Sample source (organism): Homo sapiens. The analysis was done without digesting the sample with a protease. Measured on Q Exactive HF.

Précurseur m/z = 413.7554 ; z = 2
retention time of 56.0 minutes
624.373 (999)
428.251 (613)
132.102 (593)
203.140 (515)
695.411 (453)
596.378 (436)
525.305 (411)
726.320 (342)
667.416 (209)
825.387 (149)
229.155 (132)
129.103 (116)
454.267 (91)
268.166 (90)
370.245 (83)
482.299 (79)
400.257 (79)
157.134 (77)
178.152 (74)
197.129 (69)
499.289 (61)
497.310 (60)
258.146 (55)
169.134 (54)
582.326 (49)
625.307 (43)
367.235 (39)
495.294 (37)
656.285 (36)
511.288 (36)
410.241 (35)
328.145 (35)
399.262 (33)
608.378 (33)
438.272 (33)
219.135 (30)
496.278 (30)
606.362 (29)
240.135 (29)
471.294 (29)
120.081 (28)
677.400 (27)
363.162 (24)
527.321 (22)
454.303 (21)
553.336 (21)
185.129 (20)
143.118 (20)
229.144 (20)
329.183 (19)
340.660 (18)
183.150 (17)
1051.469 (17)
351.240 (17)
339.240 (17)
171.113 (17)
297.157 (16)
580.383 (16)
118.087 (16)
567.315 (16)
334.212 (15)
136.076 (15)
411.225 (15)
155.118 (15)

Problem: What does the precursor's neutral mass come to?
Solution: It comes to 825.496 Da, via (m/z − 1.00728) × 2.

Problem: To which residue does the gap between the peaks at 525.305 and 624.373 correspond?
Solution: Delta = 99.068; match: valine (V) (residue mass 99.068).

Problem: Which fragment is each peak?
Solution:
132.102: y_1
143.118: internal GL-CO
169.134: internal PV-CO
171.113: internal GL
185.129: y_2-H2O
197.129: internal PV
203.140: y_2
240.135: b_2-H2O
258.146: b_2
268.166: internal GLP
297.157: b_3-H2O
367.235: internal GLPV
399.262: y_4
400.257: a_4
410.241: b_4-H2O
411.225: b_4-NH3
428.251: b_4
497.310: a_5
525.305: b_5
596.378: a_6
606.362: b_6-H2O
624.373: b_6
667.416: a_7
677.400: b_7-H2O
695.411: b_7

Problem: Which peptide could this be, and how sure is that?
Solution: {"KEGLPVAL": 0.98}

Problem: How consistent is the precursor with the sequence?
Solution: Error in ppm: +0.3 (calculated m/z 413.7553).